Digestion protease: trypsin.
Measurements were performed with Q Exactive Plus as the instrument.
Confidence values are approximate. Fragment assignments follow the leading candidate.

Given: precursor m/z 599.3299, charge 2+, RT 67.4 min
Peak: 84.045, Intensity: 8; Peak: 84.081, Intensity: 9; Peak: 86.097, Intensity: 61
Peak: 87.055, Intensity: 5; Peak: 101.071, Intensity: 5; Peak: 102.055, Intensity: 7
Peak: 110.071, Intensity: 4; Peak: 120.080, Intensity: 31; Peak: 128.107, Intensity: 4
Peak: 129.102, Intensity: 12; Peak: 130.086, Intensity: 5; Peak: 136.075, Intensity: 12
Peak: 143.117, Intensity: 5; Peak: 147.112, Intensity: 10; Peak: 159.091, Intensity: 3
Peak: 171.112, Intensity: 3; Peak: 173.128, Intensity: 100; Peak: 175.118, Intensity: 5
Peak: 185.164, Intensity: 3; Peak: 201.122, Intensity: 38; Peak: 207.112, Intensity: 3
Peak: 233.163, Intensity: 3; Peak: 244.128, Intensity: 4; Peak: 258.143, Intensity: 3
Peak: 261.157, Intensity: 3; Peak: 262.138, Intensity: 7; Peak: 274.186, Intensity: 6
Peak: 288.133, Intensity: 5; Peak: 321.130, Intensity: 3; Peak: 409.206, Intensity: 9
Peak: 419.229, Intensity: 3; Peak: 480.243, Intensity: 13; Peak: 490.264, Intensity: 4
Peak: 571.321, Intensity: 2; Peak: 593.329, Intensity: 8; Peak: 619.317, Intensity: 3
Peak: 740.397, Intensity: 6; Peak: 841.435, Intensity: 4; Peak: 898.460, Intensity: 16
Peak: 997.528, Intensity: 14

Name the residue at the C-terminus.
Lysine (K).

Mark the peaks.
y1	147.112
y2	262.138
y3	409.206
y4	480.243
y5	593.329
y6	740.397
y7	841.435
y8	898.460
y9	997.528
b2	201.122
y1-H2O	129.102
y1-NH3	130.086
y2-H2O	244.128
y9-H2O^2	490.264
a2	173.128
internal-FL-CO	233.163
internal-VGT	258.143
internal-FL	261.157
internal-GTFL	419.229
immonium K-NH3	84.081
immonium L/I	86.097
immonium F	120.080

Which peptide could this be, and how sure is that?
SIVGTFLAFDK
Assignment confidence: 99%